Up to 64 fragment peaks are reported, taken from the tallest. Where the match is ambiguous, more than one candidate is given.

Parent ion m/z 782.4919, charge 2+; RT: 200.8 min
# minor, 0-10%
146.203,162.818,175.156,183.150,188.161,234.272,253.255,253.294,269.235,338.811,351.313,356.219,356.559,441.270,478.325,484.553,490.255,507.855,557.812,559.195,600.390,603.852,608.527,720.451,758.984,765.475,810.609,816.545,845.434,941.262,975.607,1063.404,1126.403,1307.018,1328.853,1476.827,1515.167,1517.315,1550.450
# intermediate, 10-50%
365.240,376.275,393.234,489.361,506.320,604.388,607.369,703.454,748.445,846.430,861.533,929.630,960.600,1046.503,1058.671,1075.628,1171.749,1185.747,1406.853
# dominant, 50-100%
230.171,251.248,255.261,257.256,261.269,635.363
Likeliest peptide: (tmt)-YIELLVDLK(tmt) (near certain)
Cleavages seen: 8 of 8
Protein match: Reverse transcriptase domain-containing protein (MGAL_10B089913, A0A8B6BZ12)
Protein positions: 546-554
Species: Mytilus galloprovincialis
Residues the ladder does not order: none
Fragment matches: cleaved tag (230.171) | b3 (635.363) | b4 (748.445) | y2 (489.361) | b5 (861.533) | b1 (393.234) | a1 (365.240) | b7 (1075.628) | y3 (604.388) | y4 (703.454) | y1 (376.275) | y7 (1058.671) | y8 (1171.749) | b6 (960.600) | a3 (607.369) | b2 (506.320) | y6 (929.630) | a2 (478.325) | a4 (720.451) | y5 (816.545) | internal IEL (356.219) | internal LLVD (441.270)

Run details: Sample origin: Mytilus galloprovincialis. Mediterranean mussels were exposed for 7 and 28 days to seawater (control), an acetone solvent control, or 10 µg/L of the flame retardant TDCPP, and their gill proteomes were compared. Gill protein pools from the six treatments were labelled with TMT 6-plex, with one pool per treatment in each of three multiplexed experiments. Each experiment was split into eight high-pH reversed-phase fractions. Digestion was done with trypsin. MS instrument: LTQ Orbitrap Elite.